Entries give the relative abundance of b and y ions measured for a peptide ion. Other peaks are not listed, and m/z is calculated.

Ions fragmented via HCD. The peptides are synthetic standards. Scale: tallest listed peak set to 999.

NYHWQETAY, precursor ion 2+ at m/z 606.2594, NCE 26
1. 182.08: 999 [y1]
2. 253.12: 420 [y2]
3. 278.11: 12 [b2]
4. 354.17: 57 [y3]
5. 365.16: 16 [b5++]
6. 415.17: 127 [b3]
7. 429.68: 77 [b6++]
8. 480.20: 199 [b7++]
9. 483.21: 12 [y4]
10. 515.72: 76 [b8++]
11. 601.25: 111 [b4]
12. 729.31: 207 [b5]
13. 858.35: 332 [b6]
14. 934.41: 17 [y7]
15. 959.40: 411 [b7]
16. 1030.44: 443 [b8]

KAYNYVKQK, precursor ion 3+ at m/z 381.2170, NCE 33
1. 147.11: 648 [y1]
2. 275.17: 587 [y2]
3. 363.20: 251 [b3]
4. 403.27: 999 [y3]
5. 471.76: 239 [y7++]
6. 502.33: 561 [y4]
7. 640.31: 181 [b5]
8. 665.40: 436 [y5]
9. 779.44: 641 [y6]

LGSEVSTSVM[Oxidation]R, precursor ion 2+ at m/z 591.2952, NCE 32
1. 171.11: 166 [b2]
2. 175.12: 53 [y1]
3. 258.14: 130 [b3]
4. 322.15: 49 [y2]
5. 348.67: 7 [y6++]
6. 387.19: 178 [b4]
7. 398.21: 18 [y7++]
8. 421.22: 40 [y3]
9. 462.73: 6 [y8++]
10. 486.26: 51 [b5]
11. 506.24: 10 [y9++]
12. 508.25: 155 [y4]
13. 573.29: 47 [b6]
14. 609.30: 244 [y5]
15. 696.33: 999 [y6]
16. 795.40: 410 [y7]
17. 860.44: 55 [b9]
18. 924.45: 106 [y8]
19. 1011.48: 80 [y9]
20. 1068.50: 188 [y10]

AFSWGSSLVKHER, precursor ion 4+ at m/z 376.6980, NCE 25
1. 175.12: 171 [y1]
2. 219.11: 112 [b2]
3. 221.11: 32 [y3++]
4. 261.16: 32 [y6+++]
5. 285.16: 36 [y4++]
6. 290.17: 31 [y7+++]
7. 304.16: 52 [y2]
8. 306.14: 25 [b3]
9. 319.18: 23 [y8+++]
10. 334.70: 137 [y5++]
11. 391.24: 135 [y6++]
12. 400.22: 14 [y10+++]
13. 434.75: 273 [y7++]
14. 441.22: 206 [y3]
15. 478.27: 160 [y8++]
16. 506.78: 999 [y9++]
17. 569.32: 211 [y4]
18. 599.82: 167 [y10++]
19. 600.81: 46 [b11++]
20. 643.34: 98 [y11++]
21. 668.38: 149 [y5]
22. 781.47: 24 [y6]
23. 868.50: 13 [y7]
24. 1012.55: 20 [y9]